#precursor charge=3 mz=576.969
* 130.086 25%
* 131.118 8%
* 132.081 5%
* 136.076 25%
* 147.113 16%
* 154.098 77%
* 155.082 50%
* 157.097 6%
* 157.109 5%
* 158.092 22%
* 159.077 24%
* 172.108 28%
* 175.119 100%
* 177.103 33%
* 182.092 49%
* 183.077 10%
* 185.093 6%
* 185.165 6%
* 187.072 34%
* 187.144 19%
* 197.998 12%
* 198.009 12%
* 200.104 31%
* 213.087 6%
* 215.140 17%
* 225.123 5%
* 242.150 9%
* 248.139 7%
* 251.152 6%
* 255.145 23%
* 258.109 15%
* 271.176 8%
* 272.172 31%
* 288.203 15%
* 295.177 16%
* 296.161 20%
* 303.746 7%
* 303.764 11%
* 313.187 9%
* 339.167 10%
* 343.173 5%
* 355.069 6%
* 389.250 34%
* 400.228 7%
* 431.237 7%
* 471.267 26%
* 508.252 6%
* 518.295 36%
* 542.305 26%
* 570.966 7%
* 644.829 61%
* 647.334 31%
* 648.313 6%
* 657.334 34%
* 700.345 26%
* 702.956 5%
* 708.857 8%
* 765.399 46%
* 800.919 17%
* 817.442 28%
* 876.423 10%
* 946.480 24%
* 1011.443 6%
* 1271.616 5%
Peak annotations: {"175.119": "y1", "288.203": "y2", "389.250": "y3", "518.295": "y4", "647.334": "y5", "817.442": "y7", "946.480": "y8", "644.829": "y11(2+)", "708.857": "y12(2+)", "765.399": "y13(2+)", "800.919": "y14(2+)", "200.104": "b2", "313.187": "b3", "157.109": "y1-H2O", "158.092": "y1-NH3", "271.176": "y2-NH3", "1271.616": "y11-NH3", "700.345": "y12-NH3(2+)", "182.092": "b2-H2O", "183.077": "b2-NH3", "295.177": "b3-H2O", "296.161": "b3-NH3", "172.108": "a2", "570.966": "precursor-H2O(3+)", "159.077": "int. GE-CO", "187.072": "int. GE", "187.144": "int. TL-CO", "215.140": "int. TL", "242.150": "int. LQ", "343.173": "int. GER"}
Shortlist:
* QALQGEREGLEETLR (99%)
Formula: C71H121N23O27; Theoretical neutral mass: 1727.8802 Da; Intensity explained: 58%; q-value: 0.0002; Protein match: Neurofilament light polypeptide (NEFL, F6W6H2); Protein positions: 158-172; Species: Equus caballus

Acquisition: Material from Equus caballus was analysed. Label-free proteomics of horse cheek tooth dental pulp to characterise protein changes with ageing and dental disease. Teeth came from mature adult, old healthy and diseased (apical infection) horses, with old healthy teeth as age-matched controls for disease. The sample: material: dental pulp of cheek tooth; extract: guanidine hydrochloride extract. The proteins were cleaved with trypsin. The instrument used was Q Exactive HF.